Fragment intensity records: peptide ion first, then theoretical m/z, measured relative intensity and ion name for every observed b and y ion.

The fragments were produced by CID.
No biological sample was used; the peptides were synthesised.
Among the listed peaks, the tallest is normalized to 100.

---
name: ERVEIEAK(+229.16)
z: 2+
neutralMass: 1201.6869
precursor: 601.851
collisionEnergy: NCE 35
mass: [257.635, 286.151, 314.177, 345.223, 376.276, 378.698, 385.219, 409.745, 414.217, 447.313, 459.279, 514.262, 537.329, 576.355, 627.346, 689.440, 756.389, 818.482, 827.426, 917.551]
relInt: [3, 10, 3, 4, 44, 2, 6, 2, 3, 45, 29, 25, 100, 37, 6, 39, 20, 17, 9, 24]
annotation: ["b4++", "b2", "b5++", "y4++", "y1", "b6++", "b3", "y5++", "b7++", "y2", "y6++", "b4", "y7++", "y3", "b5", "y4", "b6", "y5", "b7", "y6"]

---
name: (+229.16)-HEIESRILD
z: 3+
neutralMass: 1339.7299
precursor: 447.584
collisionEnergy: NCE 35
mass: [134.045, 184.118, 247.129, 248.639, 258.661, 302.177, 305.182, 360.213, 366.698, 367.229, 369.703, 413.219, 423.240, 487.761, 491.269, 496.272, 516.314, 547.811, 603.346, 604.353, 609.356, 732.389, 738.398, 845.473]
relInt: [4, 5, 5, 36, 2, 2, 40, 13, 13, 58, 53, 9, 9, 5, 20, 67, 7, 51, 42, 100, 11, 69, 4, 5]
annotation: ["y1", "b1++", "y2", "b2++", "y4++", "y5++", "b3++", "y3", "y6++", "b1", "b4++", "b5++", "y7++", "y8++", "b6++", "b2", "y4", "b7++", "y5", "b8++", "b3", "y6", "b4", "y7"]

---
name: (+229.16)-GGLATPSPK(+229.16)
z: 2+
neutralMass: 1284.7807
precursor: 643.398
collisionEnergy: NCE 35
mass: [287.192, 329.210, 344.213, 376.276, 379.734, 415.253, 457.297, 471.795, 473.328, 500.305, 528.334, 560.361, 629.382, 657.413, 726.435, 758.461, 813.467, 829.498, 910.520, 942.582, 999.604]
relInt: [6, 3, 13, 19, 2, 2, 57, 4, 100, 9, 51, 10, 96, 87, 3, 33, 32, 27, 2, 6, 5]
annotation: ["b1", "y4++", "b2", "y1", "y5++", "y6++", "b3", "y7++", "y2", "y8++", "b4", "y3", "b5", "y4", "b6", "y5", "b7", "y6", "b8", "y7", "y8"]

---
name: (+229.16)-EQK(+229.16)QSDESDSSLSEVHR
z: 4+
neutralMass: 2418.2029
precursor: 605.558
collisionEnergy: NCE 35
mass: [175.119, 305.495, 312.178, 314.164, 359.213, 370.706, 411.246, 414.222, 422.768, 454.204, 457.738, 483.215, 487.271, 515.252, 525.901, 530.314, 540.289, 558.768, 587.827, 623.289, 627.321, 644.987, 652.348, 687.673, 695.864, 740.405, 749.038, 753.378, 788.348, 796.894, 827.437, 840.410, 896.952, 914.469, 940.468, 1004.989, 1029.496, 1054.523]
relInt: [4, 2, 7, 8, 1, 8, 23, 7, 11, 1, 17, 3, 25, 8, 21, 15, 29, 2, 84, 7, 100, 1, 31, 3, 18, 22, 17, 74, 22, 27, 11, 42, 25, 4, 8, 2, 2, 7]
annotation: ["y1", "y8+++", "y2", "y5++", "b1", "y6++", "y3", "y7++", "b3++", "y12+++", "y8++", "y13+++", "b2", "y9++", "y14+++", "b5++", "y4", "y10++", "b6++", "y11++", "y5", "y15+++", "b7++", "y16+++", "b8++", "y6", "b16+++", "b9++", "y14++", "b10++", "y7", "b11++", "b12++", "y8", "b13++", "b14++", "y9", "b15++"]

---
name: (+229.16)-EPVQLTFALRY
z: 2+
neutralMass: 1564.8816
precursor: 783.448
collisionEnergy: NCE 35
mass: [338.182, 359.213, 451.266, 456.266, 522.303, 555.334, 604.345, 669.372, 683.393, 692.911, 770.420, 796.477, 883.504, 897.524, 1011.562, 1044.593, 1110.631, 1115.630, 1207.683, 1228.714]
relInt: [1, 42, 2, 4, 4, 9, 1, 6, 18, 35, 7, 7, 8, 8, 10, 14, 3, 9, 100, 5]
annotation: ["y2", "b1", "y3", "b2", "y4", "b3", "y10++", "y5", "b4", "b10++", "y6", "b5", "y7", "b6", "y8", "b7", "y9", "b8", "y10", "b9"]

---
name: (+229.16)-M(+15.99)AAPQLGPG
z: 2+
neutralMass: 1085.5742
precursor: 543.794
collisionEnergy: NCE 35
mass: [173.092, 230.114, 343.198, 377.206, 448.243, 471.256, 519.280, 568.309, 639.346, 710.383, 744.391, 857.475, 914.497]
relInt: [32, 25, 19, 1, 3, 5, 28, 20, 1, 1, 22, 34, 100]
annotation: ["y2", "y3", "y4", "b1", "b2", "y5", "b3", "y6", "y7", "y8", "b5", "b6", "b7"]

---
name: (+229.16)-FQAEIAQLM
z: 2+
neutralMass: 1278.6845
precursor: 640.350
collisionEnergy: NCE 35
mass: [263.142, 377.239, 391.201, 462.238, 505.297, 575.322, 576.334, 704.365, 705.377, 818.461, 889.498, 903.460, 1017.557]
relInt: [41, 3, 14, 21, 24, 17, 24, 3, 31, 79, 38, 3, 100]
annotation: ["y2", "b1", "y3", "y4", "b2", "y5", "b3", "y6", "b4", "b5", "b6", "y8", "b7"]

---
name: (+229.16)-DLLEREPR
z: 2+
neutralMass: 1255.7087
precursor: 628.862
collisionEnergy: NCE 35
mass: [272.172, 345.197, 401.214, 456.767, 458.281, 493.279, 541.806, 557.315, 571.365, 686.358, 700.408, 856.509, 912.526, 985.552, 1082.604]
relInt: [86, 21, 4, 45, 4, 2, 6, 19, 3, 2, 21, 5, 16, 100, 3]
annotation: ["y2", "b1", "y3", "y7++", "b2", "b6++", "b7++", "y4", "b3", "y5", "b4", "b5", "y7", "b6", "b7"]

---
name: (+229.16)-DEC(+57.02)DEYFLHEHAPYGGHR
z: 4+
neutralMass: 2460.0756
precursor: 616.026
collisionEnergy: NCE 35
mass: [175.119, 213.614, 229.450, 341.830, 343.672, 345.197, 369.199, 379.191, 387.516, 425.211, 426.221, 447.720, 474.240, 512.241, 528.588, 568.910, 571.602, 580.771, 589.284, 592.589, 609.945, 624.940, 634.270, 637.313, 663.288, 679.295, 686.337, 698.302, 706.302, 710.847, 717.309, 719.811, 749.297, 757.374, 762.995, 784.332, 792.379, 852.862, 856.900, 878.340, 888.380, 894.433, 914.414, 936.907, 1023.476, 1041.403, 1058.950, 1075.460, 1188.472, 1301.556]
relInt: [3, 1, 5, 1, 35, 5, 3, 8, 3, 2, 22, 3, 9, 6, 12, 25, 6, 100, 41, 31, 8, 4, 8, 18, 6, 10, 39, 4, 7, 34, 4, 5, 18, 10, 8, 14, 37, 40, 5, 19, 71, 5, 3, 1, 2, 7, 1, 5, 1, 2]
annotation: ["y1", "y4++", "y6+++", "y9+++", "y6++", "b1", "y3", "y7++", "y10+++", "y11+++", "y4", "y8++", "b2", "y9++", "y13+++", "b11+++", "y14+++", "y10++", "y5", "b12+++", "y15+++", "b13+++", "b3", "y11++", "y16+++", "b14+++", "y6", "b15+++", "y17+++", "y12++", "b16+++", "b9++", "b4", "y7", "b17+++", "b10++", "y13++", "b11++", "y14++", "b5", "b12++", "y8", "y15++", "b13++", "y9", "b6", "y17++", "b16++", "b7", "b8"]